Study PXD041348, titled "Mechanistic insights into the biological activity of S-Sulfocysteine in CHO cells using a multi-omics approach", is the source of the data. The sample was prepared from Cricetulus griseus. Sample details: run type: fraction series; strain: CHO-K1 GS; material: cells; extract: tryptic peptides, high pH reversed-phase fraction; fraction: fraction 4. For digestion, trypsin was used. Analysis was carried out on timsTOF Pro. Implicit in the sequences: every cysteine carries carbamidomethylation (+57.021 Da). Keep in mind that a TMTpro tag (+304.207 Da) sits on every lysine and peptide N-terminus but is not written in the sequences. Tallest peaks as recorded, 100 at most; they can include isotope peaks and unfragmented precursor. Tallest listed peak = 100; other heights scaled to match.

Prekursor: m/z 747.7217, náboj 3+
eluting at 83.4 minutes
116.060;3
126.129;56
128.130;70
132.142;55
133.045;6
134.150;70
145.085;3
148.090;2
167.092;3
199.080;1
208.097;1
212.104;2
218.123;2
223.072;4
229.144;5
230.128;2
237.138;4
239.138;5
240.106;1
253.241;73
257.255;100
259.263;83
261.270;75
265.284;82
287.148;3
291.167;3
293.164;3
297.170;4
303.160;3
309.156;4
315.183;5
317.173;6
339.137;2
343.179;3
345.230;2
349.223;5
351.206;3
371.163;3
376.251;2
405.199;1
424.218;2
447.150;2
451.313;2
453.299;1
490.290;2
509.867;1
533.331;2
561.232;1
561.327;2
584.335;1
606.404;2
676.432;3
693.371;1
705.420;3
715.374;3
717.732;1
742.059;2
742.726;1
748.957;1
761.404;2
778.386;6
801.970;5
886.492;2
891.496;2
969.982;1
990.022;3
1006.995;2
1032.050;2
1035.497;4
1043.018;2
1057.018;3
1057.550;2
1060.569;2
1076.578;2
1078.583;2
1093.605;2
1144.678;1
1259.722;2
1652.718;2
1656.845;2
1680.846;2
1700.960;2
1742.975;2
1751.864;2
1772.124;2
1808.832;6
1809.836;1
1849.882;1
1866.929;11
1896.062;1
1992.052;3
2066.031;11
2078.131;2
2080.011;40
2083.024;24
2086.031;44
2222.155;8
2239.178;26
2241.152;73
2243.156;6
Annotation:
451.313: y1 +K
1093.605: y6
1680.846: y11
1751.864: y12 +A
376.251: b1 +A
490.290: b2 +N
561.327: b3 +A
778.386: b5 +CG
705.420: y3-NH3
891.496: y4-NH3
1076.578: y6-NH3
533.331: a3
742.059: prec-NH3+++
2241.152: prec
126.129: reporter ion
128.130: reporter ion
132.142: reporter ion
134.150: reporter ion
Top hit: ANACGPCIGQWDRK
Confidence: 0.55
Observed mass: 2240.143 Da